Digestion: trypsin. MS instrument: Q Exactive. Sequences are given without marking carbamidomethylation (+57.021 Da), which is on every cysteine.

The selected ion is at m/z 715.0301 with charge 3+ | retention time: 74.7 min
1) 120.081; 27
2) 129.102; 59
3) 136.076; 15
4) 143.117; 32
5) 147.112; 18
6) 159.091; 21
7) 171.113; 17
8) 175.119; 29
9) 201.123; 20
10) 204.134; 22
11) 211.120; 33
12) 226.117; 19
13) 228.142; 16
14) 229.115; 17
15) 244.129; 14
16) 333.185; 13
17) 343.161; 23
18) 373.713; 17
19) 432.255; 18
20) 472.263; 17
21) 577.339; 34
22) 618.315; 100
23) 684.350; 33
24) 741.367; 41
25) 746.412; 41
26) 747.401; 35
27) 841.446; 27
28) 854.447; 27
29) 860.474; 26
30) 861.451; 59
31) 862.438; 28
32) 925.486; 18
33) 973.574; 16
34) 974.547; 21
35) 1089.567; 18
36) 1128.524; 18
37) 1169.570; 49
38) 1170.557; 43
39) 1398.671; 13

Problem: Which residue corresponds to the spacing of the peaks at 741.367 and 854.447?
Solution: Gap 113.080: leucine or isoleucine (L/I), residue mass 113.084.

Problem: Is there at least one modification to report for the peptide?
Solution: Modifications to report: none.

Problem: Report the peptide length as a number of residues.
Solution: 20 amino acid residues.

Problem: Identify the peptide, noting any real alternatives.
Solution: ARPFPDGLAEDIDKGEVSAR
Confidence in the match: firm, 99%
Lower-ranked matches: none

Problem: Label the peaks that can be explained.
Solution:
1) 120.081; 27 imm F
2) 129.102; 59 none
3) 136.076; 15 none
4) 143.117; 32 int. GL-CO
5) 147.112; 18 none
6) 159.091; 21 none
7) 171.113; 17 int. GL
8) 175.119; 29 y1+
9) 201.123; 20 int. DI-CO
10) 204.134; 22 none
11) 211.120; 33 b2-NH3+
12) 226.117; 19 none
13) 228.142; 16 b2+
14) 229.115; 17 int. DI
15) 244.129; 14 int. DK
16) 333.185; 13 y3+
17) 343.161; 23 none
18) 373.713; 17 y7++
19) 432.255; 18 y4+
20) 472.263; 17 b4+
21) 577.339; 34 none
22) 618.315; 100 y6+
23) 684.350; 33 b6+
24) 741.367; 41 b7+
25) 746.412; 41 y7+
26) 747.401; 35 none
27) 841.446; 27 none
28) 854.447; 27 b8+
29) 860.474; 26 none
30) 861.451; 59 y8+
31) 862.438; 28 none
32) 925.486; 18 b9+
33) 973.574; 16 none
34) 974.547; 21 none
35) 1089.567; 18 y10+
36) 1128.524; 18 none
37) 1169.570; 49 b11+
38) 1170.557; 43 none
39) 1398.671; 13 none

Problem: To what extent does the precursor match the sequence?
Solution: By calculation the m/z is 715.0308, which means an error of -1.0 ppm.